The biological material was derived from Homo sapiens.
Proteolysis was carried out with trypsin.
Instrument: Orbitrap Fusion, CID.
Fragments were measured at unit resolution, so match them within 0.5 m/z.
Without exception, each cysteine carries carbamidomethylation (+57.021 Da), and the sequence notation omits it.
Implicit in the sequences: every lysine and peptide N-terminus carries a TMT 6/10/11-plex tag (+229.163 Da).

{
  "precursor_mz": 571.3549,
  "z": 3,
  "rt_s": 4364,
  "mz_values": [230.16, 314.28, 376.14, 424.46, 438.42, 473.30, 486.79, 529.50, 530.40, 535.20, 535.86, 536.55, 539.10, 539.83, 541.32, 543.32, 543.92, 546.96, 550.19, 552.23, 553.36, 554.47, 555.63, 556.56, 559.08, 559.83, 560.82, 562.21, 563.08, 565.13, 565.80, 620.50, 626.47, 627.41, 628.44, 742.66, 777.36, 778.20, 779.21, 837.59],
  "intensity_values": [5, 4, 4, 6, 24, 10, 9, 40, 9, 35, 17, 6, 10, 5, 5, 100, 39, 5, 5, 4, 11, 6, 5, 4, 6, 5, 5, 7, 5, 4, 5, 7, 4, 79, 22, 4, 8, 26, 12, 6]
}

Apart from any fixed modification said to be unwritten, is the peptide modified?
None.

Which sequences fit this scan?
CKQPLPGPK (0.99)

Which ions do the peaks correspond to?
y2	473.30
y4	627.41
y4++	314.28
y6	837.59
b3++	438.42
b4++	486.79
b5++	543.32
b7++	620.50
y4 isotope	628.44

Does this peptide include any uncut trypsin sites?
1, located after K2.

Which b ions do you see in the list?
b3, b4, b5 and b7.

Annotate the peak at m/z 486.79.
For m/z 486.79, the assignment is b4++: the first 4 residues (CKQP), charge 2+.

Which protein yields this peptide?
CNK3/IPCEF1 fusion protein (CNK3/IPCEF1, G9CGD6), residues 371 to 379; number of other genes with the same peptide: 1.